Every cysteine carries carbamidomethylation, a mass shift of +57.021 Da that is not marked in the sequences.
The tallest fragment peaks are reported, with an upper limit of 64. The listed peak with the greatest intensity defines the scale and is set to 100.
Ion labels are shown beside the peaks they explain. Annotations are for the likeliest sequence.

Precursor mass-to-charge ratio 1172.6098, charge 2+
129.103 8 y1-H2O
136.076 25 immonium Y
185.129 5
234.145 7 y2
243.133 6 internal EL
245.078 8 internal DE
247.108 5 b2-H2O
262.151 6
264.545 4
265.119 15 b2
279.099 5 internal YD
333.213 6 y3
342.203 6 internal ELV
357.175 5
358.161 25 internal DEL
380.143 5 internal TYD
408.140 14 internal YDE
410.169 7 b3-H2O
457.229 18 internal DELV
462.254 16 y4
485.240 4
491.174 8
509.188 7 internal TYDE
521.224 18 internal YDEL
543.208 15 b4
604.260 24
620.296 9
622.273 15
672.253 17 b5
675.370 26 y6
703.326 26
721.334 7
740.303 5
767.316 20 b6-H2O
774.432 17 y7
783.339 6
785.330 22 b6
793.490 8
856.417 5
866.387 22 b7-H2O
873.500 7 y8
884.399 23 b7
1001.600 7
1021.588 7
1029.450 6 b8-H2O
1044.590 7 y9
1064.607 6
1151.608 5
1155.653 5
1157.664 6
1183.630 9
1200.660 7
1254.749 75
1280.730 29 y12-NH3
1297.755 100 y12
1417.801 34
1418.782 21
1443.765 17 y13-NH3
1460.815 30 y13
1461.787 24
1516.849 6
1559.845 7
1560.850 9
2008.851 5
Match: YTYDELVYPGVK(carb)VVNVEVSK - 85%
Calculated mass: 2343.1998 Da | Mass error: +2.2 ppm | Bonds covered: 13 of 19 | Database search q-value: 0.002 | Stretches of unproven order: Y1-T2, Y3-D4, P9-V11, N15-V16, S19-K20

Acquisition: The material is from Periplaneta americana. The sample: material: brain tissue; treatment: commercial pesticide (Laxman Rekha). Digested with trypsin. Mass spectrometer: Q Exactive. Fragmentation method: HCD.